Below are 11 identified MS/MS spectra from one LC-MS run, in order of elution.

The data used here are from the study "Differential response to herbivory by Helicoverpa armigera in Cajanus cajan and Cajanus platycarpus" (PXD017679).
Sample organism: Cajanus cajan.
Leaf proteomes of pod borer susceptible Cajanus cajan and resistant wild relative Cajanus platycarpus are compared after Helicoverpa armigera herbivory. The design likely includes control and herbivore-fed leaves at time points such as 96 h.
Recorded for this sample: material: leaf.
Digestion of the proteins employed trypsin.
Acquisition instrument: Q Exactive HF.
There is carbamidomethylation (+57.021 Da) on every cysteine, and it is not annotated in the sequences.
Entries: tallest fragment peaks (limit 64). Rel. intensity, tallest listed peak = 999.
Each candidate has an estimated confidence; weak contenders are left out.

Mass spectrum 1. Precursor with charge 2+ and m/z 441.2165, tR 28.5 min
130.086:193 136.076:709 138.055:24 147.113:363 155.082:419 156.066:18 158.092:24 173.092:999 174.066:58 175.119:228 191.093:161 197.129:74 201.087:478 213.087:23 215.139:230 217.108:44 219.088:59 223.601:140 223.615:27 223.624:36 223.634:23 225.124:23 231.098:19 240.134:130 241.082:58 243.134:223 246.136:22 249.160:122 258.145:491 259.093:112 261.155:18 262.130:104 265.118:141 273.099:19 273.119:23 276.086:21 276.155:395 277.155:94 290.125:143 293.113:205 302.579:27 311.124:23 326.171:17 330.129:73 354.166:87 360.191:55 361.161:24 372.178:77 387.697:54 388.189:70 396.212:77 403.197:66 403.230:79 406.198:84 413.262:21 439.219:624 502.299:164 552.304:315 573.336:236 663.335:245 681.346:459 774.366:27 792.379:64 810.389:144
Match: AEEIYEK [99%]
Mods: none; Precursor mass error: +0.7 ppm; Share of listed intensity explained: 72%; Protein's organism: Cajanus cajan; Order taken from the database: none
Fragment matches: 130.09 is y1-NH3; 136.08 is imm(Y); 147.11 is y1; 173.09 is a2; 201.09 is b2; 215.14 is int(EI-CO); 225.12 is int(EI-H2O); 231.10 is int(EE-CO); 241.08 is int(EE-H2O); 243.13 is int(EI); 249.16 is int(IY-CO); 258.15 is y2-H2O; 259.09 is int(EE); 265.12 is int(YE-CO); 276.16 is y2; 277.16 is int(IY); 293.11 is int(YE); 330.13 is b3; 354.17 is int(EEI-H2O); 372.18 is int(EEI); 388.19 is int(EIY-H2O); 406.20 is int(EIY); 439.22 is y3; 552.30 is y4; 663.34 is y5-H2O; 681.35 is y5; 792.38 is y6-H2O; 810.39 is y6

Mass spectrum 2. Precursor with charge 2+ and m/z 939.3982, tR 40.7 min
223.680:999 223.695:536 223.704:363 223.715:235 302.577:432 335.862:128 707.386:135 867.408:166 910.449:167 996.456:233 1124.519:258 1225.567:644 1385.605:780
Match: SSGNFCTQCEAEGFRK [90%]
Mods: only the fixed ones; Precursor mass error: -0.7 ppm; Share of listed intensity explained: 40%; Protein's organism: Cajanus cajan; Order taken from the database: S1-F5, C9-E10, A11-K16
Fragment matches: 707.39 is y6; 996.46 is y8; 1124.52 is y9; 1225.57 is y10; 1385.61 is y11

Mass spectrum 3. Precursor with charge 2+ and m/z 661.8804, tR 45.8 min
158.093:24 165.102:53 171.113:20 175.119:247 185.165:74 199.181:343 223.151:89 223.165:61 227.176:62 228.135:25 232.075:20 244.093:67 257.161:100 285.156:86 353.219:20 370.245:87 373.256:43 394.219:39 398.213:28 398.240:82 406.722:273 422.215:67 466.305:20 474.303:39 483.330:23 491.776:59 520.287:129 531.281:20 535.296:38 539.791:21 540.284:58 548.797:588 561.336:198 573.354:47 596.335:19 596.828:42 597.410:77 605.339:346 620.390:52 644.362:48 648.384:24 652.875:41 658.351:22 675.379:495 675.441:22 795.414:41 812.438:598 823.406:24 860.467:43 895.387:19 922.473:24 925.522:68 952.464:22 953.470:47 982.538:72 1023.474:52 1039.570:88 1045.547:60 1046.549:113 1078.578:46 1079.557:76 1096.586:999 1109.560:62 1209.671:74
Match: LLGGGLHNSTVVR [99%]
Mods: none; Precursor mass error: -0.3 ppm; Share of listed intensity explained: 83%; Order taken from the database: none
Fragment matches: 158.09 is y1-NH3; 171.11 is int(LG); 175.12 is y1; 199.18 is a2; 227.18 is b2; 228.14 is int(LGG); 257.16 is y2-NH3; 285.16 is int(LGGG); 370.25 is a5; 373.26 is y3; 398.21 is y7-NH3^2+; 398.24 is b5; 406.72 is y7^2+; 422.22 is int(GLHN); 474.30 is y4; 491.78 is y9^2+; 520.29 is y10^2+; 539.79 is y11-H2O^2+; 540.28 is y11-NH3^2+; 548.80 is y11^2+; 561.34 is y5; 596.34 is y12-H2O^2+; 596.83 is y12-NH3^2+; 605.34 is y12^2+; 620.39 is a7; 648.38 is b7; 652.88 is p-H2O^2+; 658.35 is y6-NH3; 675.38 is y6; 795.41 is y7-NH3; 812.44 is y7; 925.52 is y8; 982.54 is y9; 1039.57 is y10; 1078.58 is y11-H2O; 1079.56 is y11-NH3; 1096.59 is y11; 1209.67 is y12

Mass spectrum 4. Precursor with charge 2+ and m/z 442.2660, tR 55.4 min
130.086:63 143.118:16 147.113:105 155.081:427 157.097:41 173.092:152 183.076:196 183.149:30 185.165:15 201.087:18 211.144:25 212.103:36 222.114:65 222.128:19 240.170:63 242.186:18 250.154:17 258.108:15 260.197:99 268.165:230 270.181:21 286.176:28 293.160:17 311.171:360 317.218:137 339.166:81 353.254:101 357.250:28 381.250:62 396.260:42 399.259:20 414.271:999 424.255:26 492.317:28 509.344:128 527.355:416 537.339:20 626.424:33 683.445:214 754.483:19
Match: EAGVLPGIK [99%]
Mods: none; Precursor mass error: -0.0 ppm; Share of listed intensity explained: 78%; Protein's organism: Cajanus cajan; Order taken from the database: none
Fragment matches: 130.09 is y1-NH3; 147.11 is y1; 155.08 is int(PG); 157.10 is int(GV); 173.09 is a2; 183.08 is b2-H2O; 183.15 is int(LP-CO); 201.09 is b2; 211.14 is int(LP); 242.19 is y2-H2O; 258.11 is b3; 260.20 is y2; 268.17 is int(LPG); 270.18 is int(GVL); 317.22 is y3; 339.17 is b4-H2O; 381.25 is int(LPGI); 396.26 is y4-H2O; 414.27 is y4; 527.36 is y5; 626.42 is y6; 683.45 is y7; 754.48 is y8

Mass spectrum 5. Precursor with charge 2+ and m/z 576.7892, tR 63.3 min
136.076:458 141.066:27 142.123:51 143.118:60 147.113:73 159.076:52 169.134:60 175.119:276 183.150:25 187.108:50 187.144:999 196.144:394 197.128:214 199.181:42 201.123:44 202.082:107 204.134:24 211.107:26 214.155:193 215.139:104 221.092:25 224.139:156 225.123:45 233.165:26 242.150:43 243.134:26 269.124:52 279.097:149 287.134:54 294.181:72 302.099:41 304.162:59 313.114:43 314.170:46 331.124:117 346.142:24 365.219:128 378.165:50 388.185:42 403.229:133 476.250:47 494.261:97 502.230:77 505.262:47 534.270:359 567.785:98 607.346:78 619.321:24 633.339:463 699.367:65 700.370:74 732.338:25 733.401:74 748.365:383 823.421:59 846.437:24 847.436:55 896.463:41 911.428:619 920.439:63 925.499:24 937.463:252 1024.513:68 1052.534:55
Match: QLYDVMVER [99%]
Mods: none; Precursor mass error: -0.6 ppm; Share of listed intensity explained: 48%; Protein's organism: Cajanus cajan; Order taken from the database: none
Fragment matches: 136.08 is imm(Y); 175.12 is y1; 214.16 is a2; 224.14 is b2-H2O; 225.12 is b2-NH3; 242.15 is b2; 279.10 is int(YD); 287.13 is y2-NH3; 304.16 is y2; 346.14 is int(DVM); 378.17 is int(YDV); 388.19 is b3-NH3; 403.23 is y3; 502.23 is b4-H2O; 534.27 is y4; 567.79 is p-H2O^2+; 633.34 is y5; 732.34 is b6-H2O; 748.37 is y6; 911.43 is y7; 1024.51 is y8

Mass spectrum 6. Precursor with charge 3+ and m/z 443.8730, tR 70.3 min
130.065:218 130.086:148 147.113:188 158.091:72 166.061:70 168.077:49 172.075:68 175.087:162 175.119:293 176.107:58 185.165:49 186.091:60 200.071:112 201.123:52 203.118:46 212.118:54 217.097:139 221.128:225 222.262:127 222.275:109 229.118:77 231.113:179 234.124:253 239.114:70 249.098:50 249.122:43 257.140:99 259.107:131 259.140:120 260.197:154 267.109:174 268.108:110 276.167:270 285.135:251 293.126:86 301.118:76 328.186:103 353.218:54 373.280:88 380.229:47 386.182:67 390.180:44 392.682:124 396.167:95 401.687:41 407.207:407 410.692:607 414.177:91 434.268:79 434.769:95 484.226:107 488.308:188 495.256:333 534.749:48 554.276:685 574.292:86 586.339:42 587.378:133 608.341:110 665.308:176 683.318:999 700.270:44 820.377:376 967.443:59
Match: NFTFHEFMTR [99%]
Mods: none; Precursor mass error: -0.0 ppm; Share of listed intensity explained: 60%; Protein's organism: Cajanus cajan; Order taken from the database: N1-F2
Fragment matches: 158.09 is y1-NH3; 175.12 is y1; 221.13 is int(FT-CO); 231.11 is int(FT-H2O); 234.12 is a2; 239.11 is int(HE-CO); 249.10 is int(HE-H2O); 249.12 is int(FT); 257.14 is int(FH-CO); 259.14 is y2-NH3; 267.11 is int(HE); 276.17 is y2; 285.14 is int(FH); 386.18 is int(TFH); 390.18 is y3-NH3; 396.17 is int(FHE-H2O); 401.69 is y6-H2O^2+; 407.21 is y3; 410.69 is y6^2+; 414.18 is int(FHE); 484.23 is y7^2+; 534.75 is y8^2+; 554.28 is y4; 665.31 is y5-H2O; 683.32 is y5; 820.38 is y6; 967.44 is y7

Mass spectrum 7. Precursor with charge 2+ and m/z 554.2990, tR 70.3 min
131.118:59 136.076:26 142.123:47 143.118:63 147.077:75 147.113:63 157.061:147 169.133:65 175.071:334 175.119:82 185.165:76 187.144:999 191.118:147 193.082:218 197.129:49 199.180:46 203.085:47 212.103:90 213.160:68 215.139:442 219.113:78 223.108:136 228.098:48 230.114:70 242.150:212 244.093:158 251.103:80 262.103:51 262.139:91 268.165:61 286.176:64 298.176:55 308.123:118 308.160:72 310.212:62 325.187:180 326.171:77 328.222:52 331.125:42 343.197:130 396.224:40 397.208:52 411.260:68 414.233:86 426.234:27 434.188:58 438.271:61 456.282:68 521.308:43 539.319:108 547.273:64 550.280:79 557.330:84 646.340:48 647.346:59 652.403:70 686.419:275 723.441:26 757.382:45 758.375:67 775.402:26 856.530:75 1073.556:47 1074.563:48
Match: TIIQTLASSSS [99%]
Mods: none; Precursor mass error: +1.4 ppm; Share of listed intensity explained: 48%; Protein's organism: Cajanus cajan; Order taken from the database: T1-I2, L6-S9
Fragment matches: 175.07 is y2-H2O; 187.14 is a2; 193.08 is y2; 197.13 is b2-H2O; 215.14 is b2; 262.10 is y3-H2O; 268.17 is int(TLA-H2O); 286.18 is int(TLA); 310.21 is b3-H2O; 325.19 is int(IQT-H2O); 328.22 is b3; 343.20 is int(IQT); 414.23 is int(QTLA); 438.27 is b4-H2O; 456.28 is b4; 539.32 is b5-H2O; 557.33 is b5; 652.40 is b6-H2O; 723.44 is b7-H2O

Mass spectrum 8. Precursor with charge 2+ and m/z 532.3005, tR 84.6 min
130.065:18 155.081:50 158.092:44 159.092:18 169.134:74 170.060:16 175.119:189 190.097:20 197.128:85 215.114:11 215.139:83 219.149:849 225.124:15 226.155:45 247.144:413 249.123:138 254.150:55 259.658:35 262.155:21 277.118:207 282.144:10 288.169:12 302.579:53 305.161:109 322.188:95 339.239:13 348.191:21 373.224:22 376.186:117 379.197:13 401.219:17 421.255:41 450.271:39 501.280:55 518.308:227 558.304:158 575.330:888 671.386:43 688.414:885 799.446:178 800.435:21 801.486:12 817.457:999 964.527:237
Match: VFEIGPVFR [99%]
Mods: none; Precursor mass error: +0.2 ppm; Share of listed intensity explained: 94%; Protein's organism: Cajanus cajan; Order taken from the database: none
Fragment matches: 155.08 is int(GP); 158.09 is y1-NH3; 169.13 is int(PV-CO); 175.12 is y1; 197.13 is int(PV); 219.15 is a2; 247.14 is b2; 249.12 is int(FE-CO); 254.15 is int(GPV); 259.66 is y4^2+; 277.12 is int(FE); 288.17 is y5^2+; 305.16 is y2-NH3; 322.19 is y2; 348.19 is a3; 376.19 is b3; 401.22 is int(GPVF); 421.26 is y3; 501.28 is y4-NH3; 518.31 is y4; 558.30 is y5-NH3; 575.33 is y5; 671.39 is y6-NH3; 688.41 is y6; 799.45 is y7-H2O; 800.44 is y7-NH3; 817.46 is y7; 964.53 is y8

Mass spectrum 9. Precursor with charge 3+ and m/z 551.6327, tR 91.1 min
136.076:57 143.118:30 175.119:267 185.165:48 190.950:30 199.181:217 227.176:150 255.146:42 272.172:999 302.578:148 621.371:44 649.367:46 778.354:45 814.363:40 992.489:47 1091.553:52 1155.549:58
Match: ILVIEGLHPM(+15.99)FDPR [90%]
Mods: oxidation on M10; Precursor mass error: +0.4 ppm; Share of listed intensity explained: 74%; Protein's organism: Cajanus cajan; Order taken from the database: V3-H8, P9-D12
Fragment matches: 175.12 is y1; 199.18 is a2; 227.18 is b2; 255.15 is y2-NH3; 272.17 is y2; 778.35 is y6

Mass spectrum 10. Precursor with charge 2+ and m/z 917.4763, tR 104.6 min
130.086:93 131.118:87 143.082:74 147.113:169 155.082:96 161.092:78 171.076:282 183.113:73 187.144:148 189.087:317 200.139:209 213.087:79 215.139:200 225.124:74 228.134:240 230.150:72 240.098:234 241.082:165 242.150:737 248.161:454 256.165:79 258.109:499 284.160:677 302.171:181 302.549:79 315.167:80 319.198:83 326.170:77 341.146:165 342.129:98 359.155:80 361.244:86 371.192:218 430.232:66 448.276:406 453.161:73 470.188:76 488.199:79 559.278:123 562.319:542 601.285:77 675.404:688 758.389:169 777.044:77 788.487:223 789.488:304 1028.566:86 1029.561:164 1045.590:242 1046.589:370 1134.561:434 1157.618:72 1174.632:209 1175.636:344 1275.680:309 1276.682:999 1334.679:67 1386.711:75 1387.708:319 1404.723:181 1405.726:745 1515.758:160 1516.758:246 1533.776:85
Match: STLQETEQEILNSLTK [99%]
Mods: none; Precursor mass error: +0.7 ppm; Share of listed intensity explained: 64%; Protein's organism: Cajanus cajan; Order taken from the database: S1-T2, Q8-E9
Fragment matches: 130.09 is y1-NH3; 147.11 is y1; 161.09 is a2; 171.08 is b2-H2O; 187.14 is int(TL-CO); 189.09 is b2; 200.14 is int(LN-CO); 215.14 is int(TL); 228.13 is int(LN); 230.15 is y2-H2O; 240.10 is int(QE-H2O); 242.15 is int(LQ); 248.16 is y2; 258.11 is int(QE); 284.16 is b3-H2O; 302.17 is b3; 315.17 is int(LNS); 341.15 is int(QET-H2O); 359.16 is int(QET); 361.24 is y3; 371.19 is int(LQE); 430.23 is b4; 448.28 is y4; 488.20 is int(QETE); 559.28 is b5; 562.32 is y5; 675.40 is y6; 788.49 is y7; 1028.57 is y9-NH3; 1045.59 is y9; 1174.63 is y10; 1275.68 is y11; 1386.71 is y12-H2O; 1387.71 is y12-NH3; 1404.72 is y12; 1515.76 is y13-NH3; 1516.76 is y13-NH3 isotope

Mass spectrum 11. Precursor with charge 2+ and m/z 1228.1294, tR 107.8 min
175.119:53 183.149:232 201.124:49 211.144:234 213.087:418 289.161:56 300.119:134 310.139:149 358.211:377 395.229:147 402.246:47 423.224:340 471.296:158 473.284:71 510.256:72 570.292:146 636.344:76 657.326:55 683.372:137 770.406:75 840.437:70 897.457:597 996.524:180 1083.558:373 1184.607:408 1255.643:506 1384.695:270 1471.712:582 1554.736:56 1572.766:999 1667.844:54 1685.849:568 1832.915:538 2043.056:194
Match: ISPDPIFLTSEATSVGGFYAINR [99%]
Mods: none; Precursor mass error: +0.5 ppm; Share of listed intensity explained: 97%; Order taken from the database: I1-S2, P3-D4, G17-F18
Fragment matches: 175.12 is y1; 183.15 is int(PI-CO); 201.12 is b2; 211.14 is int(PI); 213.09 is int(PD); 289.16 is y2; 300.12 is int(SPD); 310.14 is int(PDP); 358.21 is int(PIF); 402.25 is y3; 423.22 is int(PDPI); 471.30 is int(PIFL); 473.28 is y4; 510.26 is b5; 570.29 is int(PDPIF); 636.34 is y5; 683.37 is int(PDPIFL); 770.41 is b7; 840.44 is y7; 897.46 is y8; 996.52 is y9; 1083.56 is y10; 1184.61 is y11; 1255.64 is y12; 1384.70 is y13; 1471.71 is y14; 1572.77 is y15; 1667.84 is y16-H2O; 1685.85 is y16; 1832.92 is y17; 2043.06 is y19